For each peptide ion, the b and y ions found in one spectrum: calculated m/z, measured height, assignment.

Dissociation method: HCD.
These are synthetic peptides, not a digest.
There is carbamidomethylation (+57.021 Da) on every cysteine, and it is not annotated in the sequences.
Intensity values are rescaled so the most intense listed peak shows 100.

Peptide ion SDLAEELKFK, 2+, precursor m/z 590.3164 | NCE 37
```text
> 147.11=22 y1+
> 203.07=81 b2+
> 294.18=58 y2+
> 316.15=72 b3+
> 387.19=12 b4+
> 422.28=53 y3+
> 432.74=10 y7++
> 489.29=8 y8++
> 516.23=4 b5+
> 535.36=41 y4+
> 546.80=2 y9++
> 645.27=4 b6+
> 664.40=37 y5+
> 793.45=69 y6+
> 864.48=100 y7+
> 977.57=18 y8+
> 1033.52=1 b9+
> 1092.59=3 y9+
```

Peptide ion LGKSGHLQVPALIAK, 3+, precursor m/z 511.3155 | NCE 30
```text
> 147.11=50 y1+
> 171.11=6 b2+
> 218.15=31 y2+
> 290.66=5 b6++
> 306.71=18 y6++
> 331.23=6 y3+
> 347.21=4 b7++
> 411.24=65 b8++
> 460.77=25 b9++
> 544.81=36 b11++
> 580.32=42 b6+
> 601.36=37 b12++
> 612.41=100 y6+
> 617.37=34 y12++
> 681.42=17 y13++
> 693.40=13 b7+
> 693.42=13 b14++
> 709.93=82 y14++
> 711.48=30 y7+
> 821.46=8 b8+
> 839.53=19 y8+
> 920.53=8 b9+
> 952.62=6 y9+
> 1088.62=6 b11+
> 1201.71=12 b12+
```

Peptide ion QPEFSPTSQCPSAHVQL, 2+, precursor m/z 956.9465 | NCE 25
```text
> 226.12=3 b2+
> 260.16=9 y2+
> 355.16=7 b3+
> 496.29=15 y4+
> 502.23=3 b4+
> 567.32=8 y5+
> 589.26=14 b5+
> 662.82=67 y12++
> 706.34=36 y13++
> 751.41=73 y7+
> 777.84=7 b14++
> 779.87=10 y14++
> 827.37=20 b15++
> 844.39=8 y15++
> 874.39=4 b8+
> 891.40=21 b16++
> 892.92=12 y16++
> 911.44=46 y8+
> 1039.50=18 y9+
> 1126.53=29 y10+
> 1162.48=4 b10+
> 1227.58=8 y11+
> 1324.63=100 y12+
> 1411.66=28 y13+
> 1558.73=5 y14+
```

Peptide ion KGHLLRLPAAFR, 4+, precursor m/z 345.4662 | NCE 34
```text
> 161.60=2 y2++
> 162.09=3 b3++
> 175.12=85 y1+
> 186.12=6 b2+
> 197.12=3 y3++
> 235.82=2 b6+++
> 273.52=3 b7+++
> 275.18=1 b5++
> 281.16=7 y5++
> 305.87=1 b8+++
> 322.19=87 y2+
> 323.18=24 b3+
> 337.70=1 y6++
> 353.23=18 b10+++
> 353.23=18 b6++
> 393.22=100 y3+
> 398.58=8 y10+++
> 409.77=10 b7++
> 415.75=18 y7++
> 417.59=6 y11+++
> 436.27=2 b4+
> 458.30=2 b8++
> 464.26=34 y4+
> 472.30=54 y8++
> 493.82=2 b9++
> 528.84=36 y9++
> 529.34=23 b10++
> 549.35=2 b5+
> 561.31=15 y5+
> 597.37=1 y10++
> 674.40=6 y6+
> 705.45=1 b6+
```

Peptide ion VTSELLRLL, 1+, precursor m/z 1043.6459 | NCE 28
```text
> 417.20=12 b4+
> 530.28=27 b5+
> 627.46=75 y5+
> 643.37=19 b6+
> 799.47=100 b7+
> 912.55=65 b8+
```

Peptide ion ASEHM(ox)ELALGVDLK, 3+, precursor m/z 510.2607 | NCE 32
```text
> 147.11=17 y1+
> 159.08=4 b2+
> 260.20=44 y2+
> 286.61=1 b5++
> 322.70=7 y6++
> 351.13=11 b6++
> 375.22=20 y3+
> 407.67=11 b7++
> 425.18=5 b4+
> 443.19=4 b8++
> 474.29=10 y4+
> 528.24=1 b10++
> 531.31=100 y5+
> 572.21=8 b5+
> 621.33=5 y11++
> 644.40=57 y6+
> 685.85=1 y12++
> 701.26=49 b6+
> 715.43=46 y7+
> 729.37=6 y13++
> 814.34=33 b7+
> 828.52=2 y8+
> 885.38=35 b8+
> 957.56=1 y9+
> 998.46=1 b9+
> 1055.48=1 b10+
> 1104.60=1 y10+
```